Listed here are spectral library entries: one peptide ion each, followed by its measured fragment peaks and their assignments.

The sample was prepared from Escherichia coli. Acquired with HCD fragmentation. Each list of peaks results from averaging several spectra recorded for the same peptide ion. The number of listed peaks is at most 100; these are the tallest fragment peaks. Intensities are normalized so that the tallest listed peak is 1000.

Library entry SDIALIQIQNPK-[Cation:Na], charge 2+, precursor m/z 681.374
#1 120.081, 357
#2 125.072, 89
#3 129.066, 72
#4 129.103, 619
#5 130.087, 219
#6 136.076, 342
#7 143.118, 81
#8 147.113, 469
#9 157.061, 179
#10 157.134, 193
#11 158.093, 86
#12 159.092, 134
#13 171.113, 85
#14 173.129, 138
#15 175.072, 152 = a2
#16 175.120, 522
#17 181.097, 135
#18 183.113, 82
#19 183.150, 218
#20 185.165, 206
#21 187.072, 77
#22 197.128, 102
#23 199.108, 99
#24 199.181, 212
#25 201.124, 314
#26 203.067, 446 = b2
#27 210.125, 85
#28 211.145, 145
#29 213.160, 165
#30 215.140, 125
#31 216.099, 74
#32 226.156, 239
#33 227.103, 82
#34 227.176, 217
#35 229.119, 841
#36 233.166, 91
#37 238.119, 88
#38 240.098, 75
#39 240.171, 147
#40 243.134, 92
#41 244.166, 1000
#42 258.109, 234
#43 261.160, 77
#44 266.150, 113 = y2
#45 276.120, 102
#46 286.140, 110
#47 288.156, 106 = a3
#48 296.161, 77
#49 300.156, 92 = internal DIA
#50 302.136, 497
#51 302.677, 131
#52 307.144, 648
#53 316.151, 950 = b3
#54 341.183, 138
#55 342.204, 447
#56 356.141, 120
#57 357.178, 209
#58 358.211, 105
#59 369.177, 76 = b4-H2O
#60 380.192, 159 = y3
#61 387.187, 721 = b4
#62 406.212, 113
#63 415.220, 94
#64 472.278, 113 = a5
#65 500.272, 227 = b5
#66 507.260, 81
#67 508.249, 178 = y4
#68 523.801, 165 = y9^2+
#69 561.303, 133
#70 580.347, 430 = y10^2+
#71 621.334, 249 = y5
#72 663.315, 114
#73 672.858, 142 = parent-NH3^2+
#74 731.383, 118
#75 732.376, 261
#76 734.384, 116
#77 749.394, 627 = y6
#78 788.429, 153
#79 803.445, 116
#80 844.467, 87
#81 845.453, 170 = y7-NH3
#82 847.468, 106
#83 862.478, 884 = y7
#84 876.471, 112
#85 916.520, 104
#86 918.498, 136
#87 951.489, 151
#88 958.541, 143 = y8-NH3
#89 975.564, 703 = y8
#90 1004.539, 175
#91 1029.573, 182 = y9-NH3
#92 1046.599, 890 = y9
#93 1073.575, 76
#94 1081.539, 114
#95 1090.588, 433
#96 1094.614, 83
#97 1118.586, 616
#98 1159.677, 121 = y10
#99 1160.601, 74
#100 1233.642, 82
Posterior probability: 99%

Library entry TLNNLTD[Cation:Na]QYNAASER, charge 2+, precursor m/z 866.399
#1 129.103, 115
#2 130.087, 51
#3 130.097, 41
#4 131.118, 50
#5 136.076, 102 = imm(Y)
#6 143.082, 46 = internal AA
#7 143.118, 40
#8 147.113, 85
#9 155.081, 29
#10 157.109, 59 = y1-H2O
#11 158.092, 126 = y1-NH3
#12 169.098, 27
#13 171.076, 32
#14 175.119, 962 = y1
#15 175.137, 43
#16 186.088, 87 = internal NA
#17 187.072, 35
#18 187.145, 369 = a2
#19 200.103, 82
#20 215.139, 136 = b2
#21 217.082, 56 = internal SE
#22 229.094, 91 = internal NN
#23 229.118, 52
#24 262.151, 61
#25 284.124, 181
#26 287.135, 52 = y2-NH3
#27 292.132, 45 = internal QY
#28 302.690, 94
#29 304.162, 54 = y2
#30 314.146, 139
#31 329.182, 52 = b3
#32 367.197, 56
#33 368.191, 34
#34 374.167, 67 = y3-NH3
#35 391.195, 69 = y3
#36 430.229, 39
#37 443.225, 54 = b4
#38 462.231, 66 = y4
#39 467.185, 36
#40 477.214, 87 = internal QYNA
#41 497.310, 58
#42 533.267, 80 = y5
#43 538.224, 44 = y9^2+
#44 549.260, 33
#45 555.389, 50
#46 583.381, 102
#47 624.370, 48
#48 630.283, 69 = y6-NH3
#49 647.305, 42 = y6
#50 697.353, 68
#51 702.310, 65 = y12^2+
#52 705.353, 57
#53 720.310, 29
#54 722.378, 110
#55 750.340, 137
#56 750.824, 47 = y13-NH3^2+
#57 753.415, 79
#58 759.329, 60 = y13^2+
#59 794.368, 1000 = b7
#60 802.432, 518
#61 810.375, 69 = y7
#62 815.333, 29
#63 815.866, 47 = y14^2+
#64 820.369, 35
#65 822.374, 39
#66 822.868, 43
#67 835.376, 62
#68 835.874, 126
#69 838.500, 92
#70 844.389, 838
#71 848.425, 108
#72 848.874, 52
#73 849.397, 106
#74 857.398, 236 = parent-H2O^2+
#75 857.891, 501 = parent-NH3^2+
#76 860.422, 94
#77 920.414, 67 = y8-H2O
#78 921.406, 115 = y8-NH3
#79 938.435, 732 = y8
#80 943.389, 41
#81 1053.448, 43
#82 1058.407, 58 = y9-NH3
#83 1154.521, 66
#84 1159.459, 130 = y10-NH3
#85 1199.539, 43 = b10
#86 1272.547, 34 = y11-NH3
#87 1313.615, 55
#88 1529.693, 106 = a14
#89 1557.687, 162 = b14
#90 1558.664, 115 = b14 isotope
#91 1575.684, 82
Posterior probability: 99%

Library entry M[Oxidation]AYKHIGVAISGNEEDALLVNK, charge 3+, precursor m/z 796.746
#1 120.081, 27
#2 124.544, 26
#3 129.102, 88 = y1-H2O
#4 135.994, 35
#5 136.076, 36 = imm(Y)
#6 145.080, 28
#7 147.113, 47 = y1
#8 175.119, 86
#9 178.134, 59
#10 197.129, 27
#11 208.687, 25
#12 214.119, 29
#13 217.137, 49
#14 223.156, 317
#15 228.135, 51
#16 251.151, 291
#17 261.156, 173 = y2
#18 276.132, 27
#19 290.160, 42
#20 302.534, 81
#21 308.173, 41
#22 360.223, 75 = y3
#23 366.196, 114
#24 370.134, 39
#25 373.193, 33
#26 379.242, 56
#27 387.161, 43
#28 407.240, 113
#29 420.205, 51
#30 473.309, 66 = y4
#31 474.599, 29
#32 478.278, 115
#33 533.287, 46
#34 550.269, 28
#35 591.357, 101
#36 603.276, 35
#37 611.791, 68
#38 634.335, 68
#39 647.305, 79 = b5
#40 657.433, 71 = y6
#41 678.393, 38
#42 684.390, 75
#43 685.370, 33
#44 690.314, 56
#45 695.060, 27
#46 714.362, 46
#47 731.245, 62
#48 731.388, 1000
#49 801.768, 32
#50 830.464, 160
#51 831.454, 60
#52 866.299, 37
#53 901.490, 56 = y8
#54 903.436, 79
#55 939.477, 228
#56 940.000, 434 = y18^2+
#57 940.494, 560 = y18^2+ isotope
#58 940.973, 102
#59 941.463, 65
#60 958.522, 229
#61 959.509, 109
#62 1016.516, 56
#63 1066.785, 40
#64 1069.538, 39
#65 1086.565, 66
#66 1144.573, 42 = y10
#67 1147.554, 70
#68 1148.538, 38
#69 1159.654, 42
#70 1214.627, 66
#71 1215.615, 72
#72 1222.578, 60
#73 1248.604, 71
#74 1288.632, 97 = y12
#75 1293.596, 60
#76 1401.728, 41 = y13
#77 1406.699, 88
#78 1407.681, 46
#79 1472.756, 88 = y14
#80 1519.778, 60
#81 1618.825, 91
#82 1619.895, 60
#83 1628.838, 153 = y16
Posterior probability: 99%